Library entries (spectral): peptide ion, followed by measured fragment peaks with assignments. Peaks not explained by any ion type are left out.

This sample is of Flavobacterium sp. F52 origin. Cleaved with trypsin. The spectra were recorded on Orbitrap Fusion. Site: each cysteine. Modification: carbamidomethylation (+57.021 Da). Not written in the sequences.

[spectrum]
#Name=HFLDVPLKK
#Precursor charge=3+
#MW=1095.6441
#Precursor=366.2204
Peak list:
257.141=8 (a2)
257.198=2 (y2-18)
258.180=2 (y2-17)
275.206=7 (y2)
285.136=17 (b2)
380.209=24 (b3-18)
388.295=9 (y3)
398.217=13 (b3)
480.296=2 (y8(2+))
485.341=47 (y4)
495.236=4 (b4-18)
513.244=100 (b4)
612.319=2 (b5)
P(correct): 0.99

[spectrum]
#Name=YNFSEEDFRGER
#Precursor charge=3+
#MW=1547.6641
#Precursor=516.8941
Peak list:
278.115=4 (b2)
332.677=19 (y5(2+))
343.170=2 (y3-18)
361.182=3 (y3)
390.194=3 (y6(2+))
445.708=4 (y7-18(2+))
454.713=10 (y7(2+))
500.259=2 (y4-17)
510.720=3 (y8-17(2+))
511.227=5 (prec-17(3+))
512.217=3 (b4)
519.233=29 (y8(2+))
562.751=72 (y9(2+))
627.775=6 (y10-17(2+))
636.282=100 (y10(2+))
647.314=3 (y5-17)
664.343=4 (y5)
684.301=2 (y11-18(2+))
684.793=32 (y11-17(2+))
693.304=75 (y11(2+))
891.396=2 (y7-17)
P(correct): 0.99

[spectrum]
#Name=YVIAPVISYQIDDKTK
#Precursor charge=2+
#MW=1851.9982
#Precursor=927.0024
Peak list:
235.148=12 (a2)
263.139=42 (b2)
284.196=5 (int. VIA)
348.225=4 (a3)
376.222=84 (b3)
376.253=12 (y3)
381.247=6 (int. VIAP)
447.258=47 (b4)
473.276=7 (y4-18)
491.277=8 (y4)
516.317=3 (a5)
544.309=3 (b5)
606.311=17 (y5)
643.379=6 (b6)
655.345=7 (y11(2+))
703.878=100 (y12(2+))
719.387=5 (y6)
730.879=4 (y13-17(2+))
739.395=55 (y13(2+))
756.471=16 (b7)
795.935=46 (y14(2+))
845.472=5 (y15(2+))
1010.515=4 (y8)
1097.538=12 (y9)
1406.750=25 (y12)
P(correct): 0.99

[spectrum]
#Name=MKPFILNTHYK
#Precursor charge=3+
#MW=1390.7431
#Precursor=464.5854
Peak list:
310.176=21 (y2)
358.213=62 (int. PFI)
447.232=58 (y3)
548.284=34 (y4)
566.809=100 (y9(2+))
600.311=18 (b5-17)
645.296=24 (y5-17)
662.325=74 (y5)
775.406=93 (y6)
888.492=59 (y7)
P(correct): 0.99

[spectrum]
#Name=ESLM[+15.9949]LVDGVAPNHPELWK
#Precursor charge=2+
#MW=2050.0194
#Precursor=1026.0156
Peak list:
477.198=49 (b4)
590.284=36 (b5)
654.354=21 (y5-18)
671.351=18 (b6-18)
672.363=65 (y5)
689.354=84 (b6)
740.377=24 (b7-64)
804.383=51 (b7)
885.974=15 (y16-64(2+))
917.962=18 (y16(2+))
960.474=56 (b9)
961.489=54 (y17(2+))
1002.520=36 (y8-18)
1017.006=100 (prec-18(2+))
1020.527=62 (y8)
1091.567=81 (y9)
1362.687=22 (y12)
P(correct): 0.99